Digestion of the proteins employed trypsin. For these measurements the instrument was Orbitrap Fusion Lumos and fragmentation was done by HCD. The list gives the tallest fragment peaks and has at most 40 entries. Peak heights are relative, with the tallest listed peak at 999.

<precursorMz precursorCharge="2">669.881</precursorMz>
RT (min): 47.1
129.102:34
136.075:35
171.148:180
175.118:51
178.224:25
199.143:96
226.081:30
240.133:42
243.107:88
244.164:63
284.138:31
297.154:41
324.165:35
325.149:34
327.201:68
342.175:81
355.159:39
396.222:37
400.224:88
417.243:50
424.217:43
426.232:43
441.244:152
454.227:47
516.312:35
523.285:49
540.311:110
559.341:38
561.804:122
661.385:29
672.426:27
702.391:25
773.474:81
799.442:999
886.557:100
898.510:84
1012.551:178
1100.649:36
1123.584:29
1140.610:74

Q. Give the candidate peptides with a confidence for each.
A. VVQNVPWVLER - 99%

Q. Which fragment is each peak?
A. 171.15 is a2, 175.12 is y1, 199.14 is b2, 243.11 is QN internal, 284.14 is PW internal, 327.20 is b3, 342.18 is VQN internal, 400.22 is y6^2+, 417.24 is y3, 424.22 is b4-17, 441.24 is b4, 516.31 is y4, 523.29 is b5-17, 540.31 is b5, 561.80 is y9-18^2+, 702.39 is y5, 799.44 is y6, 898.51 is y7, 1012.55 is y8, 1123.58 is y9-17, 1140.61 is y9

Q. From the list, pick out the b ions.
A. b2, b3, b4 and b5.

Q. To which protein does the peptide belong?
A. Xanthine/uracil permease (MSMEI_1255, I7G3I6), residues 476 to 486.

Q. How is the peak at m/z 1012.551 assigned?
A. mz=1012.551; ion=y8; description=the last 8 residues (NVPWVLER), charge 1+

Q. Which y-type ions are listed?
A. y1, y3, y4, y5, y6, y7, y8 and y9.